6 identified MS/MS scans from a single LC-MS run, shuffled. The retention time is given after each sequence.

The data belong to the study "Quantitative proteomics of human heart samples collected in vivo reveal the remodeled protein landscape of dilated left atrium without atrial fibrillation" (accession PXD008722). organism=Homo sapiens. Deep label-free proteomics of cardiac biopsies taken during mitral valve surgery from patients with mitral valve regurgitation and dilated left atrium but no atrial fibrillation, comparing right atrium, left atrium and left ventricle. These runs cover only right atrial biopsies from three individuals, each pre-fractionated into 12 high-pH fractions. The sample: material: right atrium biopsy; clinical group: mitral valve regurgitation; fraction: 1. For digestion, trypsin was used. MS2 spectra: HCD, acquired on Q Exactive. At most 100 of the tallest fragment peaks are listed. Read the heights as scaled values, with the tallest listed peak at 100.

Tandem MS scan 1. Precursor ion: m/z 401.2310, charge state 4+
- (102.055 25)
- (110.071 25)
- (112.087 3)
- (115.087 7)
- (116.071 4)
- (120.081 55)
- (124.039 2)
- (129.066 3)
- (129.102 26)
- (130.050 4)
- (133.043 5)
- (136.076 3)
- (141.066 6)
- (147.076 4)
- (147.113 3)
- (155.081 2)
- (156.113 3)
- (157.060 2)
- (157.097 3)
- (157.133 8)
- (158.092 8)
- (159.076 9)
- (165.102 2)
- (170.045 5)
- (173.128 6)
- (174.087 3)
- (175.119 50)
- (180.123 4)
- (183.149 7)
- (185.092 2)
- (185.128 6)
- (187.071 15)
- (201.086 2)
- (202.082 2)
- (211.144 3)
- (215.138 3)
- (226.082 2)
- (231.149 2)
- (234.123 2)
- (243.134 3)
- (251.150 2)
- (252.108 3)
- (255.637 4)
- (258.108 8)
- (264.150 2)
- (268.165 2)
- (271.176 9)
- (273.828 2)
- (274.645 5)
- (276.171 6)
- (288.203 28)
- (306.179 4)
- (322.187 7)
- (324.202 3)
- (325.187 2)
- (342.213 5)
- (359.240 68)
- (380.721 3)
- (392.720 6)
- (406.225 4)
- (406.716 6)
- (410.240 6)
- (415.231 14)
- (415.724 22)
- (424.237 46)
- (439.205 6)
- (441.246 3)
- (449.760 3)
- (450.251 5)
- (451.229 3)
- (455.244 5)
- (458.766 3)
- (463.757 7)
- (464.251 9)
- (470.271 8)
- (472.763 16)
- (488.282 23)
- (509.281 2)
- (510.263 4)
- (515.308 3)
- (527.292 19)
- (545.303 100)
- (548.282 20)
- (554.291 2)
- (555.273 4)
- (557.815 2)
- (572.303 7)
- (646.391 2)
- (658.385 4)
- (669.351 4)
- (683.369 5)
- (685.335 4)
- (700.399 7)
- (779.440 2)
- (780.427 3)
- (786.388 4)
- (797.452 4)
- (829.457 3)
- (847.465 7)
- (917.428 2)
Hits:
* FKKLENSPLGEALR (0.99)
Explained peaks: {"175.119": "y1", "288.203": "y2", "359.240": "y3", "180.123": "y3^2+", "488.282": "y4", "545.303": "y5", "658.385": "y6", "276.171": "b2", "646.391": "b5", "380.721": "b6^2+", "847.465": "b7", "424.237": "b7^2+", "472.763": "b8^2+", "557.815": "b10^2+", "415.231": "b11^3+", "158.092": "y1-17", "271.176": "y2-17", "342.213": "y3-17", "470.271": "y4-18", "527.292": "y5-18", "264.150": "y5-18^2+", "829.457": "b7-18", "415.724": "b7-17^2+", "463.757": "b8-18^2+", "464.251": "b8-17^2+", "157.097": "SP-28 internal", "157.133": "AL-28 internal", "159.076": "GE-28 internal", "174.087": "NS-28 internal", "183.149": "PL-28 internal", "185.092": "SP internal", "185.128": "AL internal", "187.071": "GE internal", "201.086": "EA internal", "202.082": "NS internal", "211.144": "PL internal", "215.138": "LE-28 internal", "243.134": "LE internal", "258.108": "GEA internal", "268.165": "PLG internal", "102.055": "immonium E", "112.087": "immonium R-17", "120.081": "immonium F"}
tR = 32.0 min

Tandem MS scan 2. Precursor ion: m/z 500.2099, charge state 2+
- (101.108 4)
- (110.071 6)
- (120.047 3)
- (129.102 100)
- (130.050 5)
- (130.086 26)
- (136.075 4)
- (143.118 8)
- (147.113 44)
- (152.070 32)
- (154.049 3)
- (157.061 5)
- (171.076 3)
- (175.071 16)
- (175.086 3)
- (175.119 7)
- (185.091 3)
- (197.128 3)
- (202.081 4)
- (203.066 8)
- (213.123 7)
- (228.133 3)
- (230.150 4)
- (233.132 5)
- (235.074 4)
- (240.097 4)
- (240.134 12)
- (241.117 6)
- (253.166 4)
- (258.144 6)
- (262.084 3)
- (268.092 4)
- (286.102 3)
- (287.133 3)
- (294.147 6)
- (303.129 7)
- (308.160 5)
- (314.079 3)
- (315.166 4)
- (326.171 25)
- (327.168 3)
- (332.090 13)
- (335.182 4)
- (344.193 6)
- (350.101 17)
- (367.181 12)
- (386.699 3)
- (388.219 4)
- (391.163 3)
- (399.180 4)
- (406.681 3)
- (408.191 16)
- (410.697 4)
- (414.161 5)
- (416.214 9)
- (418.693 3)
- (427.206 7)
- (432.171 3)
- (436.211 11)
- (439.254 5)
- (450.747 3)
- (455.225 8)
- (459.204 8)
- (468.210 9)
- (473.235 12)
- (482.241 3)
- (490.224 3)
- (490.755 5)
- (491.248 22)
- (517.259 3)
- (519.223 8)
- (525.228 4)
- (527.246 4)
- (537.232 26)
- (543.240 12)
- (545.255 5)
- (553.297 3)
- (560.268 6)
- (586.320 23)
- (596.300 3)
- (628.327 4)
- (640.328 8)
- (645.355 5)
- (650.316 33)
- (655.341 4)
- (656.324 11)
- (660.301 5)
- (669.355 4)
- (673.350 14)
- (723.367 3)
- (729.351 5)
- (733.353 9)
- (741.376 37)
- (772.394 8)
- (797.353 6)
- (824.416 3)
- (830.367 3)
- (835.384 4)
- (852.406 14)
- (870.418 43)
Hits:
* DSM[+15.9949]IENM[+15.9949]K (0.99)
Explained peaks: {"147.113": "y1", "294.147": "y2", "408.191": "y3", "537.232": "y4", "650.316": "y5", "797.353": "y6", "399.180": "y6^2+", "203.066": "b2", "350.101": "b3", "129.102": "y1-18", "130.086": "y1-17", "230.150": "y2-64", "344.193": "y3-64", "391.163": "y3-17", "473.235": "y4-64", "519.223": "y4-18", "586.320": "y5-64", "733.353": "y6-64", "367.181": "y6-64^2+", "286.102": "b3-64", "332.090": "b3-18", "175.071": "a2", "468.210": "precursor-64^2+", "101.108": "immonium K"}
tR = 8.1 min

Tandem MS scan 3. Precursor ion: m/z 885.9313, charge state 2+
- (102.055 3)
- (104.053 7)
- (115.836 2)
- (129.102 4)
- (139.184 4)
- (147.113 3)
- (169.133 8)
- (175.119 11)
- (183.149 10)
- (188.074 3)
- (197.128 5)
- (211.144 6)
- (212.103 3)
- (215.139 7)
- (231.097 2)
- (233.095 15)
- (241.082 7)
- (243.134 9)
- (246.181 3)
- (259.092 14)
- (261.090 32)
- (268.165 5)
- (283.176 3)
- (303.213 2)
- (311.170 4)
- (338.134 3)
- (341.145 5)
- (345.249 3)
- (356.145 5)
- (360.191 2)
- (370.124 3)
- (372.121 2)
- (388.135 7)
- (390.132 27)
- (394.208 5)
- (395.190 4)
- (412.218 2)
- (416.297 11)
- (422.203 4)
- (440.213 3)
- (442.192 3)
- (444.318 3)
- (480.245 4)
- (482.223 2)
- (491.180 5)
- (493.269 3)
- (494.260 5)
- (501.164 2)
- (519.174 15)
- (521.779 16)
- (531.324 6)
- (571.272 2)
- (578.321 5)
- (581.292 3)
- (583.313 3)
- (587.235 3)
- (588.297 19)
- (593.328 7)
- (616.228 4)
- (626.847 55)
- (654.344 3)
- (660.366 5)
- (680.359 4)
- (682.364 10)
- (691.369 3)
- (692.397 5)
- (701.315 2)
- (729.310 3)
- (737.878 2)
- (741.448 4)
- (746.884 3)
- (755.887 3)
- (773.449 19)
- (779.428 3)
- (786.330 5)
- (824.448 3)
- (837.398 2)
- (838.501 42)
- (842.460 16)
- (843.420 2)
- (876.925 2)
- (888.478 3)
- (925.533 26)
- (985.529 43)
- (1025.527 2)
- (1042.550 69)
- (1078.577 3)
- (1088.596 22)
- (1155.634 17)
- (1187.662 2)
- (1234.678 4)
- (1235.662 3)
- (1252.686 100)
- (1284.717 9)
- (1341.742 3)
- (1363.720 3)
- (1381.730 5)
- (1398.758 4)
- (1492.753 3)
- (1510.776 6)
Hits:
* MEEEPLGPDLEDLKR (0.99)
Explained peaks: {"175.119": "y1", "303.213": "y2", "416.297": "y3", "531.324": "y4", "660.366": "y5", "773.449": "y6", "888.478": "y7", "985.529": "y8", "493.269": "y8^2+", "1042.550": "y9", "521.779": "y9^2+", "1155.634": "y10", "578.321": "y10^2+", "1252.686": "y11", "626.847": "y11^2+", "1381.730": "y12", "691.369": "y12^2+", "1510.776": "y13", "755.887": "y13^2+", "261.090": "b2", "390.132": "b3", "519.174": "b4", "616.228": "b5", "729.310": "b6", "786.330": "b7", "1025.527": "y9-17", "1234.678": "y11-18", "1235.662": "y11-17", "1363.720": "y12-18", "682.364": "y12-18^2+", "1492.753": "y13-18", "746.884": "y13-18^2+", "372.121": "b3-18", "501.164": "b4-18", "233.095": "a2", "491.180": "a4", "701.315": "a6", "876.925": "precursor-18^2+", "183.149": "PL-28 internal", "211.144": "PL internal", "215.139": "LE-28 internal", "231.097": "EE-28 internal", "241.082": "EE-18 internal", "243.134": "LE internal", "259.092": "EE internal", "268.165": "PLG internal", "338.134": "EEP-18 internal", "356.145": "EEP internal", "370.124": "EEE-18 internal", "388.135": "EEE internal", "480.245": "PLGPD internal", "593.328": "PLGPDL internal", "102.055": "immonium E", "104.053": "immonium M"}
tR = 42.6 min

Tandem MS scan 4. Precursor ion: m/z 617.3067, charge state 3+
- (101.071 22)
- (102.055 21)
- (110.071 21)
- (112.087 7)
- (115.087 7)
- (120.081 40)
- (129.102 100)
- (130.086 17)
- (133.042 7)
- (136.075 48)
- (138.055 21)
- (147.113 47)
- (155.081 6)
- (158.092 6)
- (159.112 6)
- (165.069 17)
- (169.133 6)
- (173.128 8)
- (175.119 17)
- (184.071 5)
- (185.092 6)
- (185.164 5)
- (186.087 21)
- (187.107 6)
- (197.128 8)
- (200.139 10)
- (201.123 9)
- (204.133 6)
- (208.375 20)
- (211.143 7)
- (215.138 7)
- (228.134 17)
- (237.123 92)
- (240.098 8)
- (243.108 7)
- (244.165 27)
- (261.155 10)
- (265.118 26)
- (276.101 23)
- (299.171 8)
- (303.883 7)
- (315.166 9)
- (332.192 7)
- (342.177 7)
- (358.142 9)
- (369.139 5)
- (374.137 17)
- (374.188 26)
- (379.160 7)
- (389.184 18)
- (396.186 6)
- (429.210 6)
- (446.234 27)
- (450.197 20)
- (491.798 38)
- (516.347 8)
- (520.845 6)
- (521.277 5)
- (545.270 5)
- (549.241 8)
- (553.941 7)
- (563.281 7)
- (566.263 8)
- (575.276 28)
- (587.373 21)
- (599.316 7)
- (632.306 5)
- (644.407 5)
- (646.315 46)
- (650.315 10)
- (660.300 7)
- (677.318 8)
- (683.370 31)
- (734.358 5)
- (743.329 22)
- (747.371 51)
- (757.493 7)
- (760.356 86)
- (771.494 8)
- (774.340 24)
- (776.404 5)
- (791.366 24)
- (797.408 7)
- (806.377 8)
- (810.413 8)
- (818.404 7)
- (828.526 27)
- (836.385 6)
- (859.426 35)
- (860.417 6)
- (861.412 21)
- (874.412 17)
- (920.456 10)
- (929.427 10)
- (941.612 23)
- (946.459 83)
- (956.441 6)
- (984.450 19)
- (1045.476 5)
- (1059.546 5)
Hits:
* TYNALNNLSVNAENQGK (0.99)
Explained peaks: {"147.113": "y1", "204.133": "y2", "332.192": "y3", "446.234": "y4", "575.276": "y5", "646.315": "y6", "760.356": "y7", "859.426": "y8", "946.459": "y9", "1059.546": "y10", "265.118": "b2", "379.160": "b3", "450.197": "b4", "563.281": "b5", "677.318": "b6", "791.366": "b7", "129.102": "y1-18", "130.086": "y1-17", "187.107": "y2-17", "315.166": "y3-17", "429.210": "y4-17", "743.329": "y7-17", "929.427": "y9-17", "545.270": "b5-18", "660.300": "b6-17", "774.340": "b7-17", "237.123": "a2", "158.092": "NA-28 internal", "173.128": "LS-28 internal", "186.087": "NA internal", "200.139": "LN-28 internal", "201.123": "LS internal", "228.134": "LN internal", "243.108": "NQ internal", "299.171": "NAL internal", "342.177": "LNN internal", "101.071": "immonium Q", "102.055": "immonium E", "136.075": "immonium Y"}
tR = 37.1 min

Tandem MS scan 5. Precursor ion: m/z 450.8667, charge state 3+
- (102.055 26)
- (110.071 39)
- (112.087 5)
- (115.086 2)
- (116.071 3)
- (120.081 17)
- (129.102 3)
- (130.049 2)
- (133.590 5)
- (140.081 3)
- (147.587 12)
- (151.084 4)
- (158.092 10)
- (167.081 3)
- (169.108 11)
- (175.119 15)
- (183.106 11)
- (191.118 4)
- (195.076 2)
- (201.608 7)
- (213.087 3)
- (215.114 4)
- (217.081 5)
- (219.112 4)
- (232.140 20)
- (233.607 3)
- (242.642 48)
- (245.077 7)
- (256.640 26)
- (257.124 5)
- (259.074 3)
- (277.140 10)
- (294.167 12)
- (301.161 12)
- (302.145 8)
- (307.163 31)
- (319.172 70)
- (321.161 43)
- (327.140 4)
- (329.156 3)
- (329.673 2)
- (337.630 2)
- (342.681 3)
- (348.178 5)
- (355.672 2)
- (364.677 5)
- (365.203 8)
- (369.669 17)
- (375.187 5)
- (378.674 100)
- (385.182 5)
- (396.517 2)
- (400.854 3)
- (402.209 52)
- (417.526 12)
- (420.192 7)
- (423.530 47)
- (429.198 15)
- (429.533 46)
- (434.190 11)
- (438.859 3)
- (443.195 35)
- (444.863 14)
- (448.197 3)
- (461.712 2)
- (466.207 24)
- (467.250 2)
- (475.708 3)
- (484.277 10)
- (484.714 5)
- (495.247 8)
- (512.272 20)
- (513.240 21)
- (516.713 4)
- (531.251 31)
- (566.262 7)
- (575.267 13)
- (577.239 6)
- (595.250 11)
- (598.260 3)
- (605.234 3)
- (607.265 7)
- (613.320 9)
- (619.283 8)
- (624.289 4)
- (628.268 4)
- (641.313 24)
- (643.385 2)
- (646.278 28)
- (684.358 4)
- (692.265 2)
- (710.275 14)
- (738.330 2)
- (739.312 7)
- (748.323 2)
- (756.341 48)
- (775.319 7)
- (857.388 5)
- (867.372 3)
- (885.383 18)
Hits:
* HRAFEDEM[+15.9949]SGR (0.99)
Explained peaks: {"175.119": "y1", "232.140": "y2", "319.172": "y3", "466.207": "y4", "233.607": "y4^2+", "595.250": "y5", "710.275": "y6", "607.265": "y10^2+", "294.167": "b2", "147.587": "b2^2+", "365.203": "b3", "183.106": "b3^2+", "512.272": "b4", "256.640": "b4^2+", "641.313": "b5", "321.161": "b5^2+", "756.341": "b6", "378.674": "b6^2+", "885.383": "b7", "443.195": "b7^2+", "516.713": "b8^2+", "158.092": "y1-17", "215.114": "y2-17", "301.161": "y3-18", "302.145": "y3-17", "151.084": "y3-18^2+", "402.209": "y4-64", "448.197": "y4-18", "201.608": "y4-64^2+", "531.251": "y5-64", "577.239": "y5-18", "646.278": "y6-64", "692.265": "y6-18", "775.319": "y7-64", "575.267": "y10-64^2+", "598.260": "y10-18^2+", "277.140": "b2-17", "348.178": "b3-17", "495.247": "b4-17", "624.289": "b5-17", "738.330": "b6-18", "739.312": "b6-17", "369.669": "b6-18^2+", "867.372": "b7-18", "434.190": "b7-18^2+", "484.277": "a4", "613.320": "a5", "857.388": "a7", "429.533": "precursor-64^3+", "444.863": "precursor-18^3+", "191.118": "AF-28 internal", "217.081": "ED-28 internal", "219.112": "AF internal", "245.077": "ED internal", "102.055": "immonium E", "110.071": "immonium H", "112.087": "immonium R-17", "120.081": "immonium F"}
tR = 8.5 min

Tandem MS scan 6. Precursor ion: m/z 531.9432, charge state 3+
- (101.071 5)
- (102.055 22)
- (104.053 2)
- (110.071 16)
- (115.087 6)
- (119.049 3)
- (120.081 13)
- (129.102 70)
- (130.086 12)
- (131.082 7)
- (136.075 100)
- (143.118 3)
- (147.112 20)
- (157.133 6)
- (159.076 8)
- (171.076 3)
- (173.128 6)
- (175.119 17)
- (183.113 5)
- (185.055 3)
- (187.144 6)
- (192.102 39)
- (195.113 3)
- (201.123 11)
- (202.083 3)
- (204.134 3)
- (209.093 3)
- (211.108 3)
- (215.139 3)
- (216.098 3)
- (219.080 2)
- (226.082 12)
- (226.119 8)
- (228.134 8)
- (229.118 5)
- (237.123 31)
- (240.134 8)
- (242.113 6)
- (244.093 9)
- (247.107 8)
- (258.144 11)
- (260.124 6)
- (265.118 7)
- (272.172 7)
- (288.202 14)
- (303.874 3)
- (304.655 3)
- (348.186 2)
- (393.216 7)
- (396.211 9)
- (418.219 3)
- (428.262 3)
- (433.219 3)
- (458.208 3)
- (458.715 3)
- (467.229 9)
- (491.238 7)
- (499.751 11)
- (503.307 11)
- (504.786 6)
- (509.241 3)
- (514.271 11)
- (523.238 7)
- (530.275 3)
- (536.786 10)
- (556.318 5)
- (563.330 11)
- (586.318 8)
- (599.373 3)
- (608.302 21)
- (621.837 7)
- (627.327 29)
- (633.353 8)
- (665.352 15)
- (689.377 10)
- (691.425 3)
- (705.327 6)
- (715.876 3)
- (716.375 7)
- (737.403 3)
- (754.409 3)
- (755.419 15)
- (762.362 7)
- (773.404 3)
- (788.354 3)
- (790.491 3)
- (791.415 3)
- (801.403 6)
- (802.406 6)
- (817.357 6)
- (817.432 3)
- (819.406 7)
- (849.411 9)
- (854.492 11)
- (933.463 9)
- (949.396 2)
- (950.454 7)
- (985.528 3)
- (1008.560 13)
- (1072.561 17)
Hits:
* YTSAVSMVKPHM[+15.9949]VK (0.99)
Explained peaks: {"147.112": "y1", "393.216": "y3", "530.275": "y4", "627.327": "y5", "755.419": "y6", "854.492": "y7", "985.528": "y8", "1072.561": "y9", "536.786": "y9^2+", "586.318": "y10^2+", "621.837": "y11^2+", "665.352": "y12^2+", "715.876": "y13^2+", "265.118": "b2", "129.102": "y1-18", "130.086": "y1-17", "563.330": "y5-64", "691.425": "y6-64", "790.491": "y7-64", "1008.560": "y9-64", "504.786": "y9-64^2+", "633.353": "y12-64^2+", "247.107": "b2-18", "950.454": "b9-17", "237.123": "a2", "240.134": "SAV-18 internal", "242.113": "TSA-18 internal", "258.144": "SAV internal", "260.124": "TSA internal", "104.053": "immonium M", "110.071": "immonium H", "136.075": "immonium Y"}
tR = 19.9 min